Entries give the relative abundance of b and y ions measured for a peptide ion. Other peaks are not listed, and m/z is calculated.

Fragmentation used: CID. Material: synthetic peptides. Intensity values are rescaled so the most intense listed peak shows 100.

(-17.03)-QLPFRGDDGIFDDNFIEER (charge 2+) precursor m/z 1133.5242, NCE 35
546.288 1 y4
625.346 3 b5
682.367 2 b6
693.357 4 y5
797.394 26 b7
807.400 41 y6
860.884 1 b15^2
912.421 100 b8
922.427 40 y7
969.442 2 b9
1021.466 4 y17^2
1037.453 4 y8
1082.526 5 b10
1184.522 4 y9
1229.595 3 b11
1297.606 1 y10
1344.622 30 b12
1354.627 65 y11
1459.649 30 b13
1469.654 14 y12
1573.692 1 b14
1641.703 3 y14
1720.760 1 b15
1833.844 2 b16
1962.887 4 b17

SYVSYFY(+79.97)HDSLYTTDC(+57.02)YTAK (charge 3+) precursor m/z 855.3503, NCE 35
251.103 4 b2
319.198 10 y3
350.171 10 b3
429.687 4 y7^2
437.203 5 b4
480.211 7 y8^2
482.261 10 y4
561.742 37 y9^2
564.215 2 b8^2
600.266 4 b5
618.284 4 y10^2
621.729 4 b9^2
642.292 26 y5
661.800 6 y11^2
665.245 18 b10^2
719.314 12 y12^2
721.787 20 b11^2
747.335 18 b6
757.319 68 y6
787.843 11 y13^2
803.319 79 b12^2
858.366 3 y7
904.366 3 b14^2
909.358 12 y14^2
959.414 100 y8
961.880 15 b15^2
982.892 47 y15^2
1041.895 7 b16^2
1064.424 31 y16^2
1107.940 78 y17^2
1122.477 56 y9
1123.427 44 b17^2
1127.423 4 b8
1157.474 48 y18^2
1173.950 21 b18^2
1209.469 13 b19^2
1235.561 7 y10
1239.006 2 y19^2
1242.450 3 b9
1322.593 2 y11
1329.482 17 b10
1437.620 1 y12
1442.566 46 b11
1605.630 8 b12

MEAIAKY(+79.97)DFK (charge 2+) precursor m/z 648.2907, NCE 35
261.090 26 b2
294.181 65 y2
332.127 53 b3
390.670 2 y5^2
409.208 3 y3
426.189 5 y6^2
445.212 6 b4
482.731 10 y7^2
501.704 16 b8^2
516.249 6 b5
518.249 88 y8^2
575.238 1 b9^2
582.770 10 y9^2
652.238 4 y4
780.333 23 y5
851.370 74 y6
887.373 2 b7
964.454 16 y7
1002.400 100 b8
1035.491 16 y8
1149.469 12 b9

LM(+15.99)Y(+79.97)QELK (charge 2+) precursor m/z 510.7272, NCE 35
147.113 2 y1
260.197 24 y2
261.127 10 b2
389.239 5 y3
454.185 25 y6^2
504.156 15 b3
517.298 3 y4
632.215 5 b4
760.328 100 y5
761.258 66 b5
874.342 10 b6
907.363 16 y6

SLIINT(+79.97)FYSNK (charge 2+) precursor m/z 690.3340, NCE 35
201.123 5 b2
261.156 5 y2
314.207 31 b3
329.663 1 y5^2
348.188 32 y3
420.170 6 y6^2
427.292 10 b4
511.251 29 y4
533.734 10 y8^2
541.334 12 b5
590.276 100 y9^2
646.818 22 y10^2
658.320 26 y5
722.348 8 b6
839.333 12 y6
869.417 3 b7
953.376 43 y7
1032.480 15 b8
1066.460 56 y8
1119.512 5 b9
1179.545 18 y9
1233.555 6 b10

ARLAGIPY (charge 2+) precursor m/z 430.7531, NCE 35
279.134 92 y2
340.216 12 b7^2
341.230 3 b3
412.267 1 b4
582.372 100 b6

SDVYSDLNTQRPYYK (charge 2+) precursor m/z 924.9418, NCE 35
302.135 5 b3
310.176 4 y2
465.198 5 b4
473.239 1 y3
552.230 4 b5
570.292 30 y4
591.817 11 y9^2
640.299 2 b11^2
649.330 9 y10^2
667.257 6 b6
692.846 13 y11^2
726.393 23 y5
770.357 2 b13^2
774.378 28 y12^2
780.341 5 b7
823.912 100 y13^2
851.889 4 b14^2
854.452 13 y6
881.426 3 y14^2
894.384 4 b8
955.500 23 y7
995.432 3 b9
1069.542 35 y8
1123.490 2 b10
1182.627 44 y9
1279.591 54 b11
1297.654 17 y10
1384.686 26 y11
1539.707 11 b13
1547.749 7 y12
1702.771 12 b14

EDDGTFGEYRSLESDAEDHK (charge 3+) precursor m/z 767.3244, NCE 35
245.077 1 b2
284.172 12 y2
300.143 4 y5^2
360.104 1 b3
399.199 6 y3
401.172 5 y7^2
465.694 3 y8^2
518.173 4 b5
522.236 2 y9^2
528.241 2 y4
565.752 2 y10^2
585.739 2 b10^2
599.278 13 y5
629.255 22 b11^2
643.802 11 y11^2
665.241 3 b6
685.797 36 b12^2
714.305 8 y6
722.263 3 b7
725.334 64 y12^2
750.318 19 b13^2
789.855 5 y13^2
801.337 26 y7
818.366 100 y14^2
851.305 8 b8
886.866 2 b16^2
891.900 93 y15^2
930.380 29 y8
942.424 16 y16^2
951.387 2 b17^2
970.935 26 y17^2
1008.901 11 b18^2
1028.448 43 y18^2
1043.464 3 y9
1077.430 8 b19^2
1085.962 2 y19^2
1130.496 4 y10
1170.470 1 b10
1499.629 4 b13